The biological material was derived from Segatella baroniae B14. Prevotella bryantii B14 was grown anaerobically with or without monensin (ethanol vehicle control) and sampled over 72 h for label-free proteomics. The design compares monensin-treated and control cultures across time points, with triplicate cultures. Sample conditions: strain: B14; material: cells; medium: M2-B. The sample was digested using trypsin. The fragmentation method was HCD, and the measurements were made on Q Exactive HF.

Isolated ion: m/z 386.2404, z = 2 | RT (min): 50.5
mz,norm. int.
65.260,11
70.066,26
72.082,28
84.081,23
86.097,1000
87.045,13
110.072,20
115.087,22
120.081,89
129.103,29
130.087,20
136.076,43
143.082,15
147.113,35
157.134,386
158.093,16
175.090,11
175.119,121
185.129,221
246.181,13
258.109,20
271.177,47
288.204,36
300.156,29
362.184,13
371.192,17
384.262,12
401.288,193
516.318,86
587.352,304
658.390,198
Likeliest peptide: LAADILR
Certainty: 99%
Mods: none
Elemental formula: C34H62N10O10
Calculated monoisotopic mass: 770.4650 Da
Mass error: +1.6 ppm
Cleavages seen: 6 of 6
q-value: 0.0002
Species: Segatella baroniae
Explained peaks:
86.097: Imm-L/I
115.087: internal-AA-CO
143.082: internal-AA
157.134: a(2)
158.093: y(1)-NH3
175.119: y(1)
185.129: b(2)
258.109: internal-AAD
271.177: y(2)-NH3
288.204: y(2)
300.156: internal-ADI
371.192: b(4)
384.262: y(3)-NH3
401.288: y(3)
516.318: y(4)
587.352: y(5)
658.390: y(6)